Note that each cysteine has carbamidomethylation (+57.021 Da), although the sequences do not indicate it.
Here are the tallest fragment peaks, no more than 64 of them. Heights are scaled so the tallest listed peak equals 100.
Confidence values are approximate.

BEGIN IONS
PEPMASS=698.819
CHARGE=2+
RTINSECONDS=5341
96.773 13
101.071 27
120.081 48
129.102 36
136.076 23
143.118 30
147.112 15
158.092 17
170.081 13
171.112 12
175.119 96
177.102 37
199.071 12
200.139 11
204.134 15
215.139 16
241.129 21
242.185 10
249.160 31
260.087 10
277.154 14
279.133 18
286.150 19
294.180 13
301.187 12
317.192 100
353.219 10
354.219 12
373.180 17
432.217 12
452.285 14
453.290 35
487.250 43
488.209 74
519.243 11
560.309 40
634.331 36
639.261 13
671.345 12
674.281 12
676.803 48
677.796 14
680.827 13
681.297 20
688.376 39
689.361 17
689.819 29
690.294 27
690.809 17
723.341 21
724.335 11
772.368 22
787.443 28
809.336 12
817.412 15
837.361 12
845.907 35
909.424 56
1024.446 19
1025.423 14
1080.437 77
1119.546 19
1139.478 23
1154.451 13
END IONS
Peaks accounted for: imm(Q) = 101.071 | imm(Y) = 136.076 | y1-NH3 = 158.092 | y1 = 175.119 | b2-NH3 = 241.129 | y3 = 317.192 | b3 = 373.180 | y4 = 432.217 | b4 = 488.209 | b5 = 674.281 | precursor-H2O++ = 689.819 | precursor-NH3++ = 690.294 | y6 = 723.341 | b6 = 837.361 | y7 = 909.424 | y8 = 1024.446 | b8 = 1080.437 | y9 = 1139.478
Matches:
1. TRDDWYQDAAR: 99%
Theoretical neutral mass: 1395.6167 Da | Backbone bonds with an ion: 8 of 10 | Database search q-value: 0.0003 | Observed mass: 1395.623 Da

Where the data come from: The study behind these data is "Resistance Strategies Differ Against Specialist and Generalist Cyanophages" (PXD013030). Sample conditions: organism: Synechococcus; treatment: cyanophage infection. Protein digestion was performed with trypsin. The instrument in this experiment was Q Exactive; ions were fragmented by HCD.